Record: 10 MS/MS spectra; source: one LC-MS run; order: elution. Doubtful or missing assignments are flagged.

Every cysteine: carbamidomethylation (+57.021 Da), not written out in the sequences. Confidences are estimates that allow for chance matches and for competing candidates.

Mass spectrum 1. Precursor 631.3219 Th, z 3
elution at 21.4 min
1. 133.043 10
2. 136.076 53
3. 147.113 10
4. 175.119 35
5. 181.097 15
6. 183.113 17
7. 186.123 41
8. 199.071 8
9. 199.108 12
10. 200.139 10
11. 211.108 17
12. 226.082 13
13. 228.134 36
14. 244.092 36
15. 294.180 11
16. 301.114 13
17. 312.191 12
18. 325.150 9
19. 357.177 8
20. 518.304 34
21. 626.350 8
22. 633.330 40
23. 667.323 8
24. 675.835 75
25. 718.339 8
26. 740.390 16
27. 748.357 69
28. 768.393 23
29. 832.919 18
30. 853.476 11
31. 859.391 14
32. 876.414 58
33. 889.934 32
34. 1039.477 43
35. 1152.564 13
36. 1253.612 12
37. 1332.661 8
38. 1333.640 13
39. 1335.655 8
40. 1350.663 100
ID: INEGKPTLYQDDTNKR
ID confidence: 99%
Modified residues: none
Elemental formula: C80H130N24O29
Precursor error: +0.2 ppm
Intensity explained: 93%
Cleavages seen: 12 of 15
Explained peaks: 136.076 -> Y immonium | 175.119 -> y1 | 181.097 -> internal PT-18 | 186.123 -> internal GK | 199.108 -> internal PT | 200.139 -> a2 | 211.108 -> b2-17 | 226.082 -> internal NE-18 | 228.134 -> b2 | 244.092 -> internal NE | 294.180 -> internal PTL-18 | 301.114 -> internal NEG | 312.191 -> internal PTL | 357.177 -> b3 | 518.304 -> y4 | 633.330 -> y5 | 667.323 -> y11-17(2+) | 675.835 -> y11(2+) | 718.339 -> internal PTLYQD | 740.390 -> b7 | 748.357 -> y6 | 768.393 -> y13(2+) | 832.919 -> y14(2+) | 853.476 -> b8 | 859.391 -> y7-17 | 876.414 -> y7 | 889.934 -> y15(2+) | 1039.477 -> y8 | 1152.564 -> y9 | 1253.612 -> y10 | 1332.661 -> y11-18 | 1333.640 -> y11-17 | 1350.663 -> y11

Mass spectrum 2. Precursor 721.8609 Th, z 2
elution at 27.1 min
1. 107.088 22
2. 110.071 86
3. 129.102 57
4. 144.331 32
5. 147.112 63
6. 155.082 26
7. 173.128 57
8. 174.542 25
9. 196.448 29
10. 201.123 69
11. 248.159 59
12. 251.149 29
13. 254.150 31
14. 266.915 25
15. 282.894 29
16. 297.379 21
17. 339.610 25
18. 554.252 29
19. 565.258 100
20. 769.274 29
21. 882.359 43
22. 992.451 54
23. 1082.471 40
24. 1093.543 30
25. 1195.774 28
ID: SIIHGDQSEDITK
ID confidence: 99%
Modified residues: none
Elemental formula: C60H99N17O24
Precursor error: +1.6 ppm
Intensity explained: 59%
Cleavages seen: 6 of 12
Explained peaks: 110.071 -> H immonium | 129.102 -> y1-18 | 147.112 -> y1 | 173.128 -> a2 | 201.123 -> b2 | 248.159 -> y2 | 251.149 -> internal IH | 565.258 -> y10(2+) | 992.451 -> y9 | 1082.471 -> b10

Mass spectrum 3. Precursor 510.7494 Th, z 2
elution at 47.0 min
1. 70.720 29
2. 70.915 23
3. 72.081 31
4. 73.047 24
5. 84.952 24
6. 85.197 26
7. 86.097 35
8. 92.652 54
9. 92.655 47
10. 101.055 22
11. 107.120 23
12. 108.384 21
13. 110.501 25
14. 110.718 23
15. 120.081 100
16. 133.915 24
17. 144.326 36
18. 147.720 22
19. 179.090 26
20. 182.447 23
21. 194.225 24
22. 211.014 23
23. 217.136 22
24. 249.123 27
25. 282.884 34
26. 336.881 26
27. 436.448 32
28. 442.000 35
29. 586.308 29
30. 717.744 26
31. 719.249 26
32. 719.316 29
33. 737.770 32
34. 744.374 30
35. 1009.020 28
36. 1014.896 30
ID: FESAPGAWR
ID confidence: 90%
Modified residues: none
Elemental formula: C47H65N13O13
Precursor error: +1.7 ppm
Intensity explained: 17%
Cleavages seen: 2 of 8
Explained peaks: 120.081 -> F immonium | 249.123 -> a2 | 586.308 -> y5 | 744.374 -> y7

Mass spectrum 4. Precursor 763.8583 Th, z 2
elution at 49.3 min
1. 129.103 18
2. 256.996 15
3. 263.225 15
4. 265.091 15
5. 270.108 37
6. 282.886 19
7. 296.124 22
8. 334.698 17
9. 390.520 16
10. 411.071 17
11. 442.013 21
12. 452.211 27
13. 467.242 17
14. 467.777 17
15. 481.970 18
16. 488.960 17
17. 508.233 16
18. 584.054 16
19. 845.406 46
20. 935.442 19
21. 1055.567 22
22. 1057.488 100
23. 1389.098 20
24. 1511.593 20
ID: GPDTVPDLPNDSGSR
ID confidence: 60%
Explained peaks: 270.108 -> b3 | 452.211 -> b5-18 | 845.406 -> y8 | 1057.488 -> y10

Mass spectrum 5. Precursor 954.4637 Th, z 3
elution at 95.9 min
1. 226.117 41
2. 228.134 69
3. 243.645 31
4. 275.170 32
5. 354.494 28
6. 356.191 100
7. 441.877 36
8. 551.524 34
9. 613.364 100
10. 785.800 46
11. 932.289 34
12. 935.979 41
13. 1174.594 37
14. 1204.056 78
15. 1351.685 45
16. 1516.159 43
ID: LNQVCFDDDGSSSPQDRLTLPQLQK
ID confidence: 60%
Explained peaks: 226.117 -> internal PQ | 228.134 -> b2 | 275.170 -> y2 | 356.191 -> b3 | 613.364 -> y5 | 1204.056 -> y21(2+)

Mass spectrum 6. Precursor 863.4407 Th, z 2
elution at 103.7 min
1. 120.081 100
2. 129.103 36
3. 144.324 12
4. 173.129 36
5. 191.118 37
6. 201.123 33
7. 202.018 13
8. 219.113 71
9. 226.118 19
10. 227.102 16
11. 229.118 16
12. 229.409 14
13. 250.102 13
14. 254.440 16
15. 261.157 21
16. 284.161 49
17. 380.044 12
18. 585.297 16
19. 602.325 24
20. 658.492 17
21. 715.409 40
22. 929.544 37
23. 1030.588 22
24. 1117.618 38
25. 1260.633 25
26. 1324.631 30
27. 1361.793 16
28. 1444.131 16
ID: FAAGDFSTTIIQNVNK
ID confidence: 90%
Modified residues: none
Elemental formula: C77H120N20O25
Precursor error: -3.8 ppm
Intensity explained: 56%
Cleavages seen: 7 of 15
Explained peaks: 120.081 -> F immonium | 129.103 -> y1-18 | 191.118 -> a2 | 219.113 -> b2 | 261.157 -> y2 | 585.297 -> y5-17 | 602.325 -> y5 | 715.409 -> y6 | 929.544 -> y8 | 1030.588 -> y9 | 1117.618 -> y10

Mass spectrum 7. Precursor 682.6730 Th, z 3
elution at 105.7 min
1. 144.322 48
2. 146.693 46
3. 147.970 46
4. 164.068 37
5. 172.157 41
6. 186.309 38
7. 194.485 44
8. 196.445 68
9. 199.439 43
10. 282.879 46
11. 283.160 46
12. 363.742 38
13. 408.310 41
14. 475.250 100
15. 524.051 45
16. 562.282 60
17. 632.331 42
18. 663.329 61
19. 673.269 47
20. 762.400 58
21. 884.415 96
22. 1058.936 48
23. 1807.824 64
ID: IPAIDMQDVTAEVTSPSGSK
ID confidence: 90%
Modified residues: none
Elemental formula: C86H144N22O33S
Precursor error: -0.7 ppm
Intensity explained: 31%
Cleavages seen: 5 of 19
Explained peaks: 475.250 -> y5 | 562.282 -> y6 | 663.329 -> y7 | 762.400 -> y8 | 884.415 -> b8

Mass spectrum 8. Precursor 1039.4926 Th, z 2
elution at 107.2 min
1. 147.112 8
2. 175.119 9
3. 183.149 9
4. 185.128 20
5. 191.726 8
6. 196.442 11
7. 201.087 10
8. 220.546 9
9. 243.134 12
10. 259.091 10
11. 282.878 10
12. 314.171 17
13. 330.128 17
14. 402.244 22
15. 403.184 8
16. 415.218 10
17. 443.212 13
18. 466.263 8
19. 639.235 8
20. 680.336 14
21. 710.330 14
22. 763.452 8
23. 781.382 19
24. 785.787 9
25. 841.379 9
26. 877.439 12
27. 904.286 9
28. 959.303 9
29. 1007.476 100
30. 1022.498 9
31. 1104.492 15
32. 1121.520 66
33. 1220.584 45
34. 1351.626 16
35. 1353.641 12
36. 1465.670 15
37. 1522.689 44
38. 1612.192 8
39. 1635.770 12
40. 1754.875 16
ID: IAEELGNMVNPETYDNIR
ID confidence: 99%
Modified residues: none
Elemental formula: C88H140N24O32S
Precursor error: -3.8 ppm
Intensity explained: 75%
Cleavages seen: 13 of 17
Explained peaks: 175.119 -> y1 | 185.128 -> b2 | 201.087 -> internal AE | 243.134 -> internal EL | 259.091 -> internal EE | 314.171 -> b3 | 330.128 -> internal AEE | 402.244 -> y3 | 415.218 -> a4 | 443.212 -> b4 | 680.336 -> y5 | 710.330 -> b7-17 | 781.382 -> y6 | 841.379 -> b8-17 | 1007.476 -> y8 | 1104.492 -> y9-17 | 1121.520 -> y9 | 1220.584 -> y10 | 1351.626 -> y11 | 1465.670 -> y12 | 1522.689 -> y13 | 1635.770 -> y14

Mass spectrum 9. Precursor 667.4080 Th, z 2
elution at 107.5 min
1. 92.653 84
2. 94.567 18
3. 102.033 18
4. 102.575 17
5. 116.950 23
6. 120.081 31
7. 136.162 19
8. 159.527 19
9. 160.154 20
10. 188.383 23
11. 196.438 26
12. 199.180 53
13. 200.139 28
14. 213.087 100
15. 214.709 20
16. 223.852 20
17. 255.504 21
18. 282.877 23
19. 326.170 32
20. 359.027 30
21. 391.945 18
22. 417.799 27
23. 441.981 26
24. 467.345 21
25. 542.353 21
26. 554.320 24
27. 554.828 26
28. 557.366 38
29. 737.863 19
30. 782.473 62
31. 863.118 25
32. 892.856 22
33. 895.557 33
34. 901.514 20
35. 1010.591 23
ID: LLPDLPQPISIK
ID confidence: 90%
Modified residues: none
Elemental formula: C63H108N14O17
Precursor error: -0.2 ppm
Intensity explained: 26%
Cleavages seen: 5 of 11
Explained peaks: 199.180 -> a2 | 326.170 -> internal LPD | 554.320 -> y10(2+) | 557.366 -> y5 | 782.473 -> y7 | 895.557 -> y8 | 1010.591 -> y9

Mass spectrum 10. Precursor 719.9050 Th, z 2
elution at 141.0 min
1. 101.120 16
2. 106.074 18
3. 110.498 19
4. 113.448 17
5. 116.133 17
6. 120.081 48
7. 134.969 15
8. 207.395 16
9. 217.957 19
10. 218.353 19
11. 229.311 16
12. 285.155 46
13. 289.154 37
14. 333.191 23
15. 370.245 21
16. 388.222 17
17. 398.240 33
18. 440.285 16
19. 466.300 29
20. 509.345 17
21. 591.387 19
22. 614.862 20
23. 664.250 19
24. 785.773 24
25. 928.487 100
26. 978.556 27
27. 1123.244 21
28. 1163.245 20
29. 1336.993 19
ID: GLNLIPDEILWR
ID confidence: 90%
Modified residues: none
Elemental formula: C67H107N17O18
Precursor error: -1.8 ppm
Intensity explained: 27%
Cleavages seen: 3 of 11
Explained peaks: 285.155 -> b3 | 370.245 -> a4 | 398.240 -> b4 | 928.487 -> y7

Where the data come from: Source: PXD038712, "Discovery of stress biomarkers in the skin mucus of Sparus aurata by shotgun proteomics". This sample is of Sparus aurata origin. Experimental condition: material: skin mucus; treatment: hypoxia. The digest was prepared with trypsin. The mass spectrometer used for acquisition was Q Exactive.